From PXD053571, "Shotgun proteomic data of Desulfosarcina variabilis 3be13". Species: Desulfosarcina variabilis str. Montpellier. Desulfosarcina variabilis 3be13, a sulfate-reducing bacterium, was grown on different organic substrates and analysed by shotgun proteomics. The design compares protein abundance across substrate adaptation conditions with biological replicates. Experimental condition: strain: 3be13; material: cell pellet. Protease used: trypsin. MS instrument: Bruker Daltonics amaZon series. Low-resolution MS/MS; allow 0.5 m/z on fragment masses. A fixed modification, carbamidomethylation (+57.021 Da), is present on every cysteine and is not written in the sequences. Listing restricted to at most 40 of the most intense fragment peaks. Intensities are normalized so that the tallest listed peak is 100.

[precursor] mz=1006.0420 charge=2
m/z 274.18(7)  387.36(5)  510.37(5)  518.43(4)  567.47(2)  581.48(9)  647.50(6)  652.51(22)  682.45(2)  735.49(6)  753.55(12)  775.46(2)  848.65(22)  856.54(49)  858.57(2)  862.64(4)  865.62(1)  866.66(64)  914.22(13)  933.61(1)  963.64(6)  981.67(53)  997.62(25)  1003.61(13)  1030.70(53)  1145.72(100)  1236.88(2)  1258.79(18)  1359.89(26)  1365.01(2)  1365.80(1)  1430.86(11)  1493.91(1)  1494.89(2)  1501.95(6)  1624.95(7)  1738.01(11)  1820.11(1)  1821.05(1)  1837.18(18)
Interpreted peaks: y2 +VR at 274.18, y3 +I at 387.36, y4 +M at 518.43, y5 +Q[+0.9840] at 647.50, y6 +Q at 775.46, y7 +S at 862.64, y8 +A at 933.61, y9 +P at 1030.70, y10 +D at 1145.72, y11 +I at 1258.79, y12 +T at 1359.89, y13 +A at 1430.86, y14 +A at 1501.95, y16++ +PI at 856.54, y17++ +D at 914.22, b5 at 510.37, b6 +A at 581.48, b7 +A at 652.51, b8 +T at 753.55, b9 +I at 866.66, b10 +D at 981.67, b13 +PAS at 1236.88, b14 +Q at 1365.01, b15 +Q[+0.9840] at 1493.91, b16 +M at 1624.95, b17 +I at 1738.01, b18 +V at 1837.18, b8-H2O at 735.49, b9-H2O at 848.65, b10-H2O at 963.64, b18-NH3 at 1820.11, b18-NH3 isotope at 1821.05
Peptide candidates:
1) LADPIAATIDPASQQ[+0.9840]MIVR [leaning]
2) LADPIAATIDPASQ[+0.9840]QMIVR [doubtful]
The site of the modification is ambiguous.
Measured neutral mass: 2010.069 Da